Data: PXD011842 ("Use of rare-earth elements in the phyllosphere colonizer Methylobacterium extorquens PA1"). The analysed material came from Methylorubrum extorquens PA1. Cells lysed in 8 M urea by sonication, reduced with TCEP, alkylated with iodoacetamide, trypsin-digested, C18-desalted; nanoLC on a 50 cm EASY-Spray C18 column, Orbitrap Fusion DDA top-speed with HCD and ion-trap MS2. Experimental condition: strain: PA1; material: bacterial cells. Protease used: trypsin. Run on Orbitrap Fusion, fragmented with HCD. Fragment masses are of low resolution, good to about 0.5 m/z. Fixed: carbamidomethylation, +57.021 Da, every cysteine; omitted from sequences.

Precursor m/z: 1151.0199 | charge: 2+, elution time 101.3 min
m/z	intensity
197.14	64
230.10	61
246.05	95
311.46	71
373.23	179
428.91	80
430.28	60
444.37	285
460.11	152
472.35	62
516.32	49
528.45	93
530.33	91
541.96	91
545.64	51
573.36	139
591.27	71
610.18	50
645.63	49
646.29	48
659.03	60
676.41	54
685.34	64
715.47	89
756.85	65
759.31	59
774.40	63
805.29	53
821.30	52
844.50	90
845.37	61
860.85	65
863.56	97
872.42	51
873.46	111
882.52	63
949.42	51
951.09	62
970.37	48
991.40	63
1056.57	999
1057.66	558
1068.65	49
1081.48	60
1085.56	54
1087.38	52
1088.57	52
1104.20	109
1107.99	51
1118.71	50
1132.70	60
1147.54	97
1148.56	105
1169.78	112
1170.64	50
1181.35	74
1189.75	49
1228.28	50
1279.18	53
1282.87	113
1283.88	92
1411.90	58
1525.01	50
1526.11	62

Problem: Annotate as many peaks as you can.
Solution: 246.05: b2; 373.23: y3; 444.37: y4; 573.36: y5; 591.27: b5; 715.47: y7; 759.31: b6-H2O; 844.50: y8; 845.37: y8 isotope; 872.42: b7-H2O; 873.46: b7-NH3; 991.40: a8; 1056.57: y10; 1057.66: y10 isotope; 1085.56: y19²⁺; 1169.78: y11; 1170.64: y11 isotope; 1282.87: y12; 1283.88: y12 isotope; 1411.90: y13; 1525.01: y14

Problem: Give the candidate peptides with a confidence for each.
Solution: MNDDDWLELIPDEAAEAPTR
Match confidence: 99%

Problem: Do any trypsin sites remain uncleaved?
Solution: Zero missed sites.

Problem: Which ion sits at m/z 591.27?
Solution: m/z 591.27 represents b5, namely the first 5 residues (MNDDD), charge 1+.

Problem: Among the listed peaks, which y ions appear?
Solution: y3, y4, y5, y7, y8, y10, y11, y12, y13, y14 and y19.